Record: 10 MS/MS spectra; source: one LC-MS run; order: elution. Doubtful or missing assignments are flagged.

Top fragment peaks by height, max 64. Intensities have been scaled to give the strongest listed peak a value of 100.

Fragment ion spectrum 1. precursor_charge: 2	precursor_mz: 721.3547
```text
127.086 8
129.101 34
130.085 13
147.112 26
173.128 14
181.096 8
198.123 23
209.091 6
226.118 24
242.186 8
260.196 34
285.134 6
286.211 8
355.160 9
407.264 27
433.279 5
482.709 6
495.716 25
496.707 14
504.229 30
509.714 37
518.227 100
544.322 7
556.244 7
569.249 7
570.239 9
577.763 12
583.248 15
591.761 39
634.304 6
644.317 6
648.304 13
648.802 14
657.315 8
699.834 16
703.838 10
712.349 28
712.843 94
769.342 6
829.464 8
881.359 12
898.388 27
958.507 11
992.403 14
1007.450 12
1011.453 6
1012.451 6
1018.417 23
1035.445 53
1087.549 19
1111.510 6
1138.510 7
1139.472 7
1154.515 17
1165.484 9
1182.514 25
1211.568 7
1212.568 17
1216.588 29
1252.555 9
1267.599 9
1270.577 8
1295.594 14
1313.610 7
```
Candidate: (+26.02)-QAEEEREHFLK
Assignment confidence: 0.90
Mods: an acetaldehyde adduct on the N-terminus
Theoretical neutral mass: 1440.6997 Da
Bonds covered: 10 of 10
Fragment assignments:
```text
127.086 8 (a1+)
129.101 34 (y1-H2O+)
130.085 13 (y1-NH3+)
147.112 26 (y1+)
173.128 14 (?)
181.096 8 (?)
198.123 23 (a2+)
209.091 6 (b2-NH3+)
226.118 24 (b2+)
242.186 8 (y2-H2O+)
260.196 34 (y2+)
285.134 6 (int. HF)
286.211 8 (?)
355.160 9 (b3+)
407.264 27 (y3+)
433.279 5 (?)
482.709 6 (?)
495.716 25 (?)
496.707 14 (?)
504.229 30 (?)
509.714 37 (b8-NH3++)
518.227 100 (b8++)
544.322 7 (y4+)
556.244 7 (?)
569.249 7 (?)
570.239 9 (?)
577.763 12 (?)
583.248 15 (b9-NH3++)
591.761 39 (b9++)
634.304 6 (?)
644.317 6 (y10++)
648.304 13 (b10++)
648.802 14 (b10++ M+1)
657.315 8 (?)
699.834 16 (?)
703.838 10 (?)
712.349 28 (precursor-H2O++)
712.843 94 (precursor-NH3++)
769.342 6 (b6+)
829.464 8 (y6+)
881.359 12 (b7-NH3+)
898.388 27 (b7+)
958.507 11 (y7+)
992.403 14 (?)
1007.450 12 (a8+)
1011.453 6 (?)
1012.451 6 (?)
1018.417 23 (b8-NH3+)
1035.445 53 (b8+)
1087.549 19 (y8+)
1111.510 6 (?)
1138.510 7 (?)
1139.472 7 (?)
1154.515 17 (a9+)
1165.484 9 (b9-NH3+)
1182.514 25 (b9+)
1211.568 7 (?)
1212.568 17 (?)
1216.588 29 (y9+)
1252.555 9 (?)
1267.599 9 (a10+)
1270.577 8 (?)
1295.594 14 (b10+)
1313.610 7 (?)
```

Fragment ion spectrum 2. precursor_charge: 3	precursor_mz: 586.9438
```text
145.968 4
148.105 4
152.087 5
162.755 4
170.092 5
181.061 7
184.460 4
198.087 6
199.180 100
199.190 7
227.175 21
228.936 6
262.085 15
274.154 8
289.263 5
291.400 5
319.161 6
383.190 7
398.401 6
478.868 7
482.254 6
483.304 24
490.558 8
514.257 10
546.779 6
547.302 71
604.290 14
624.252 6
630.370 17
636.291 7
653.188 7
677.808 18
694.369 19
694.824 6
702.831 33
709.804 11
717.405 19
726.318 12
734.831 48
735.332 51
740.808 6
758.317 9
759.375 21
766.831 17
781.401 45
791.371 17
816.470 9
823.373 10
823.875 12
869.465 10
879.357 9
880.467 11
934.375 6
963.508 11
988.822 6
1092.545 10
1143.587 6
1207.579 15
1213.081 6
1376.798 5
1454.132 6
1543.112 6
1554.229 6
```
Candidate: ILNM(+31.99)DEMVSFPM(+15.99)RK
Assignment confidence: 0.45
Runners-up: ILNMDEM(+31.99)VSFPM(+15.99)RK (confidence 0.40)
Fragment assignments under the best match:
```text
145.968 4 (?)
148.105 4 (?)
152.087 5 (?)
162.755 4 (?)
170.092 5 (?)
181.061 7 (?)
184.460 4 (?)
198.087 6 (?)
199.180 100 (a2+)
199.190 7 (?)
227.175 21 (b2+)
228.936 6 (?)
262.085 15 (?)
274.154 8 (y4++)
289.263 5 (?)
291.400 5 (?)
319.161 6 (?)
383.190 7 (?)
398.401 6 (?)
478.868 7 (?)
482.254 6 (?)
483.304 24 (y4-CH4SO+)
490.558 8 (?)
514.257 10 (?)
546.779 6 (?)
547.302 71 (y4+)
604.290 14 (?)
624.252 6 (?)
630.370 17 (y5-CH4SO+)
636.291 7 (?)
653.188 7 (?)
677.808 18 (y11-CH4SO++)
694.369 19 (y5+)
694.824 6 (?)
702.831 33 (?)
709.804 11 (y11++)
717.405 19 (y6-CH4SO+)
726.318 12 (?)
734.831 48 (y12-CH4SO++)
735.332 51 (y12-CH4SO++ M+1)
740.808 6 (?)
758.317 9 (y12-NH3++)
759.375 21 (?)
766.831 17 (y12++)
781.401 45 (y6+)
791.371 17 (y13-CH4SO++)
816.470 9 (y7-CH4SO+)
823.373 10 (y13++)
823.875 12 (y13++ M+1)
869.465 10 (?)
879.357 9 (b7+)
880.467 11 (y7+)
934.375 6 (?)
963.508 11 (?)
988.822 6 (?)
1092.545 10 (?)
1143.587 6 (?)
1207.579 15 (?)
1213.081 6 (?)
1376.798 5 (?)
1454.132 6 (?)
1543.112 6 (?)
1554.229 6 (?)
```

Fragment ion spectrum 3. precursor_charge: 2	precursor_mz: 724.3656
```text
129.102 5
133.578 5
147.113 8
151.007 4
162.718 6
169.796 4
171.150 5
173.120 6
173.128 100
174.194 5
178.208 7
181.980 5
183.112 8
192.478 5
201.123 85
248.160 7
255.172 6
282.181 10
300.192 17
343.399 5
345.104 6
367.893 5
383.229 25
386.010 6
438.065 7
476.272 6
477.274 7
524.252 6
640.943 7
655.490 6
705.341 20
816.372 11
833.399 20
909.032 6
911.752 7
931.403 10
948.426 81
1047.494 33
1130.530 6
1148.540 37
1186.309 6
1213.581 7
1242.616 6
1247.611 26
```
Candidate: TVVTVN(+0.98)QNDDLTK
Assignment confidence: 0.99
Mods: deamidation on N6
Theoretical neutral mass: 1446.7202 Da
Bonds covered: 9 of 12
Fragment assignments:
```text
129.102 5 (y1-H2O+)
133.578 5 (?)
147.113 8 (y1+)
151.007 4 (?)
162.718 6 (?)
169.796 4 (?)
171.150 5 (?)
173.120 6 (?)
173.128 100 (a2+)
174.194 5 (?)
178.208 7 (?)
181.980 5 (?)
183.112 8 (b2-H2O+)
192.478 5 (?)
201.123 85 (b2+)
248.160 7 (y2+)
255.172 6 (?)
282.181 10 (b3-H2O+)
300.192 17 (b3+)
343.399 5 (?)
345.104 6 (int. NDD)
367.893 5 (?)
383.229 25 (b4-H2O+)
386.010 6 (?)
438.065 7 (?)
476.272 6 (y4+)
477.274 7 (?)
524.252 6 (y9++)
640.943 7 (?)
655.490 6 (?)
705.341 20 (y6+)
816.372 11 (y7-NH3+)
833.399 20 (y7+)
909.032 6 (?)
911.752 7 (?)
931.403 10 (y8-NH3+)
948.426 81 (y8+)
1047.494 33 (y9+)
1130.530 6 (y10-H2O+)
1148.540 37 (y10+)
1186.309 6 (?)
1213.581 7 (?)
1242.616 6 (?)
1247.611 26 (y11+)
```

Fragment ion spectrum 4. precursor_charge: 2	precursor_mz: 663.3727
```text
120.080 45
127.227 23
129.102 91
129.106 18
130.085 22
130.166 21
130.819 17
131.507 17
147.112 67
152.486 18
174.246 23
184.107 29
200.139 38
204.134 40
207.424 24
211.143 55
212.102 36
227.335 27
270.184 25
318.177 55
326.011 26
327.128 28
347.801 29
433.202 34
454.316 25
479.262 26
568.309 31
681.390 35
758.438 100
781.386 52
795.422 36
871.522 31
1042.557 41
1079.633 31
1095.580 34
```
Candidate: (+26.02)-NADKILVLDNGK
Assignment confidence: 0.85
Mods: an acetaldehyde adduct on the N-terminus
Theoretical neutral mass: 1324.7351 Da
Bonds covered: 9 of 11
Fragment assignments:
```text
120.080 45 (?)
127.227 23 (?)
129.102 91 (y1-H2O+)
129.106 18 (?)
130.085 22 (y1-NH3+)
130.166 21 (?)
130.819 17 (?)
131.507 17 (?)
147.112 67 (y1+)
152.486 18 (?)
174.246 23 (?)
184.107 29 (a2+)
200.139 38 (?)
204.134 40 (y2+)
207.424 24 (?)
211.143 55 (?)
212.102 36 (b2+)
227.335 27 (?)
270.184 25 (?)
318.177 55 (y3+)
326.011 26 (?)
327.128 28 (b3+)
347.801 29 (?)
433.202 34 (y4+)
454.316 25 (?)
479.262 26 (?)
568.309 31 (b5+)
681.390 35 (b6+)
758.438 100 (y7+)
781.386 52 (?)
795.422 36 (?)
871.522 31 (y8+)
1042.557 41 (?)
1079.633 31 (?)
1095.580 34 (?)
```

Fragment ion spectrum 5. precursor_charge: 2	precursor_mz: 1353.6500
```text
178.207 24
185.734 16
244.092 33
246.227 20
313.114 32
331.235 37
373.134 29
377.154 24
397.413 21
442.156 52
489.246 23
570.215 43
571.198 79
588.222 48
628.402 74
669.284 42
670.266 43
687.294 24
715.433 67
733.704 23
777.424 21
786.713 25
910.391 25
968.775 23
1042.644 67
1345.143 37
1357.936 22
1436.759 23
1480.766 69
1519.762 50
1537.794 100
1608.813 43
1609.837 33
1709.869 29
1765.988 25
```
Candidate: QSNEEVFYTAGPNTNTTHSPSILAK
Assignment confidence: 0.90
Mods: none
Theoretical neutral mass: 2705.2933 Da
Bonds covered: 9 of 24
Fragment assignments:
```text
178.207 24 (?)
185.734 16 (?)
244.092 33 (int. NE)
246.227 20 (?)
313.114 32 (b3-NH3+)
331.235 37 (y3+)
373.134 29 (int. NEE)
377.154 24 (?)
397.413 21 (?)
442.156 52 (b4-NH3+)
489.246 23 (?)
570.215 43 (b5-H2O+)
571.198 79 (b5-NH3+)
588.222 48 (b5+)
628.402 74 (y6+)
669.284 42 (b6-H2O+)
670.266 43 (b6-NH3+)
687.294 24 (b6+)
715.433 67 (y7+)
733.704 23 (?)
777.424 21 (?)
786.713 25 (?)
910.391 25 (?)
968.775 23 (?)
1042.644 67 (?)
1345.143 37 (precursor-NH3++)
1357.936 22 (?)
1436.759 23 (?)
1480.766 69 (y14+)
1519.762 50 (y15-H2O+)
1537.794 100 (y15+)
1608.813 43 (y16+)
1609.837 33 (?)
1709.869 29 (y17+)
1765.988 25 (?)
```

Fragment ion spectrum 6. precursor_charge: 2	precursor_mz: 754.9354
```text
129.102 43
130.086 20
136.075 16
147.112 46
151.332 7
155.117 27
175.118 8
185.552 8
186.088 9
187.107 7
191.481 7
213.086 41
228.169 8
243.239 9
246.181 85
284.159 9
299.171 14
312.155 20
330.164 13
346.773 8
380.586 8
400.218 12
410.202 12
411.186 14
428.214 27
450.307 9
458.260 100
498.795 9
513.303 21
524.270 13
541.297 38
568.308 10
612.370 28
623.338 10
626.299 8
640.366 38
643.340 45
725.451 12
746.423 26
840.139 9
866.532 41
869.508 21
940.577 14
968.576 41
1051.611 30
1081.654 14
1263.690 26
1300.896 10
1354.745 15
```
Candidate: (+26.02)-KGSEIVLIGQPDVK
Assignment confidence: 0.90
Mods: an acetaldehyde adduct on the N-terminus
Theoretical neutral mass: 1507.8610 Da
Bonds covered: 9 of 13
Fragment assignments:
```text
129.102 43 (y1-H2O+)
130.086 20 (y1-NH3+)
136.075 16 (?)
147.112 46 (y1+)
151.332 7 (?)
155.117 27 (b1+)
175.118 8 (?)
185.552 8 (?)
186.088 9 (int. GQ)
187.107 7 (?)
191.481 7 (?)
213.086 41 (int. PD)
228.169 8 (y2-H2O+)
243.239 9 (?)
246.181 85 (y2+)
284.159 9 (?)
299.171 14 (b3+)
312.155 20 (int. PDV)
330.164 13 (int. SEI)
346.773 8 (?)
380.586 8 (?)
400.218 12 (a4+)
410.202 12 (b4-H2O+)
411.186 14 (b4-NH3+)
428.214 27 (b4+)
450.307 9 (?)
458.260 100 (y4+)
498.795 9 (?)
513.303 21 (a5+)
524.270 13 (b5-NH3+)
541.297 38 (b5+)
568.308 10 (y5-H2O+)
612.370 28 (a6+)
623.338 10 (b6-NH3+)
626.299 8 (?)
640.366 38 (b6+)
643.340 45 (y6+)
725.451 12 (?)
746.423 26 (precursor-NH3++)
840.139 9 (?)
866.532 41 (b8+)
869.508 21 (y8+)
940.577 14 (?)
968.576 41 (y9+)
1051.611 30 (b10+)
1081.654 14 (y10+)
1263.690 26 (b12+)
1300.896 10 (?)
1354.745 15 (y13+)
```

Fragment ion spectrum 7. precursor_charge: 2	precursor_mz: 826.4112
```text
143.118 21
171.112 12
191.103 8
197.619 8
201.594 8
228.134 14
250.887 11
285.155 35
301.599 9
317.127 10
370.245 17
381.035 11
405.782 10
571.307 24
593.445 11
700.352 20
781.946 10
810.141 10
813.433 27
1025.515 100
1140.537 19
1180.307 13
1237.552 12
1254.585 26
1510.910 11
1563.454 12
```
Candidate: GAVGINDPDIEVN(-17.03)VEK
Assignment confidence: 0.70
Fragment assignments:
```text
143.118 21 (int. AV-CO)
171.112 12 (int. AV)
191.103 8 (?)
197.619 8 (?)
201.594 8 (?)
228.134 14 (b3+)
250.887 11 (?)
285.155 35 (b4+)
301.599 9 (?)
317.127 10 (?)
370.245 17 (?)
381.035 11 (?)
405.782 10 (?)
571.307 24 (y5+)
593.445 11 (?)
700.352 20 (y6+)
781.946 10 (?)
810.141 10 (?)
813.433 27 (y7+)
1025.515 100 (y9+)
1140.537 19 (y10+)
1180.307 13 (?)
1237.552 12 (y11-NH3+)
1254.585 26 (y11+)
1510.910 11 (?)
1563.454 12 (?)
```

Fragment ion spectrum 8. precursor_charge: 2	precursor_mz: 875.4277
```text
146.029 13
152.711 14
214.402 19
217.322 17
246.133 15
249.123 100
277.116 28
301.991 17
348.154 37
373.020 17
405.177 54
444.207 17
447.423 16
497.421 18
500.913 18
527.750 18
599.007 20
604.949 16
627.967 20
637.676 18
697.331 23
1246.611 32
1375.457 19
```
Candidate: (+26.02)-SYAGVYTATIDFC(+57.02)KK
Assignment confidence: 0.40
Fragment assignments:
```text
146.029 13 (?)
152.711 14 (?)
214.402 19 (?)
217.322 17 (?)
246.133 15 (?)
249.123 100 (a2+)
277.116 28 (b2+)
301.991 17 (?)
348.154 37 (b3+)
373.020 17 (?)
405.177 54 (b4+)
444.207 17 (?)
447.423 16 (?)
497.421 18 (?)
500.913 18 (?)
527.750 18 (?)
599.007 20 (?)
604.949 16 (?)
627.967 20 (?)
637.676 18 (?)
697.331 23 (y5+)
1246.611 32 (y10+)
1375.457 19 (?)
```

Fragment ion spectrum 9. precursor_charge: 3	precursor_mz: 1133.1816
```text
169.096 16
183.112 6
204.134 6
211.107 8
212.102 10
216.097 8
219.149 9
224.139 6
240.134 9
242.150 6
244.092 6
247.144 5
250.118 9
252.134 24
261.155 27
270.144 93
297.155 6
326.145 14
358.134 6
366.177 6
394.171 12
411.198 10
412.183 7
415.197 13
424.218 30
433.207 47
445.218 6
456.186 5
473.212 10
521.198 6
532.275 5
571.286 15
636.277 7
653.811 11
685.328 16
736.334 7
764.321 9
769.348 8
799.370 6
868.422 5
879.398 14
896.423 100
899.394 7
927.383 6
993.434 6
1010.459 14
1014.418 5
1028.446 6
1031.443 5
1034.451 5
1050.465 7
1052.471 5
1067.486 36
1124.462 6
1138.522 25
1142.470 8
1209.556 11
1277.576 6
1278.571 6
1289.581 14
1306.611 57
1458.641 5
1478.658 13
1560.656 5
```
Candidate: (+43.01)-LNYVNQNYKDYSQFVGDPAAGNPNNFYGGK
Assignment confidence: 0.50
Fragment assignments:
```text
169.096 16 (int. PA)
183.112 6 (?)
204.134 6 (y2+)
211.107 8 (?)
212.102 10 (int. NP)
216.097 8 (int. SQ)
219.149 9 (int. FV-CO)
224.139 6 (?)
240.134 9 (int. PAA)
242.150 6 (?)
244.092 6 (?)
247.144 5 (int. FV)
250.118 9 (?)
252.134 24 (?)
261.155 27 (y3+)
270.144 93 (?)
297.155 6 (int. PAAG)
326.145 14 (int. NPN)
358.134 6 (?)
366.177 6 (?)
394.171 12 (?)
411.198 10 (int. PAAGN)
412.183 7 (?)
415.197 13 (?)
424.218 30 (y4+)
433.207 47 (?)
445.218 6 (?)
456.186 5 (?)
473.212 10 (int. PNNF)
521.198 6 (?)
532.275 5 (?)
571.286 15 (y5+)
636.277 7 (int. PNNFY)
653.811 11 (y13++)
685.328 16 (y6+)
736.334 7 (?)
764.321 9 (?)
769.348 8 (?)
799.370 6 (y7+)
868.422 5 (?)
879.398 14 (y8-NH3+)
896.423 100 (y8+)
899.394 7 (?)
927.383 6 (?)
993.434 6 (y9-NH3+)
1010.459 14 (y9+)
1014.418 5 (?)
1028.446 6 (?)
1031.443 5 (?)
1034.451 5 (?)
1050.465 7 (y10-NH3+)
1052.471 5 (b8+)
1067.486 36 (y10+)
1124.462 6 (?)
1138.522 25 (y11+)
1142.470 8 (?)
1209.556 11 (y12+)
1277.576 6 (b10-H2O+)
1278.571 6 (b10-NH3+)
1289.581 14 (y13-NH3+)
1306.611 57 (y13+)
1458.641 5 (?)
1478.658 13 (y15+)
1560.656 5 (?)
```

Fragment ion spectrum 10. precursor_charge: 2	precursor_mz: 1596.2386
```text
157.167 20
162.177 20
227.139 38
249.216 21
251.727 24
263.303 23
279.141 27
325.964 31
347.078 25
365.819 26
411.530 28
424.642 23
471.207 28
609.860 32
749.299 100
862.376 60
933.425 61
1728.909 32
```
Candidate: (+26.02)-SIEDYDLAINQSVVYEEAFQQAAENYR
Assignment confidence: 0.40
Fragment assignments:
```text
157.167 20 (?)
162.177 20 (?)
227.139 38 (b2+)
249.216 21 (?)
251.727 24 (?)
263.303 23 (?)
279.141 27 (?)
325.964 31 (?)
347.078 25 (?)
365.819 26 (?)
411.530 28 (?)
424.642 23 (?)
471.207 28 (b4+)
609.860 32 (?)
749.299 100 (b6+)
862.376 60 (b7+)
933.425 61 (b8+)
1728.909 32 (?)
```

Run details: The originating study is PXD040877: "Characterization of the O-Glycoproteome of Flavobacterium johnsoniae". Species sampled: Flavobacterium johnsoniae UW101. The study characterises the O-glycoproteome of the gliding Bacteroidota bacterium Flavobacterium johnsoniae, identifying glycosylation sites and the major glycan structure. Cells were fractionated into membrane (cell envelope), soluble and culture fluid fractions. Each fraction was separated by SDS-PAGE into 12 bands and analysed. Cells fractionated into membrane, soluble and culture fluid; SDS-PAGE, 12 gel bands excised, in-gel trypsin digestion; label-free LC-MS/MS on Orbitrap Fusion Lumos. Conditions of this sample: strain: UW101; extract: SDS-PAGE gel bands, trypsin digest. Protease for the digest: trypsin. Data acquired on Orbitrap Fusion Lumos.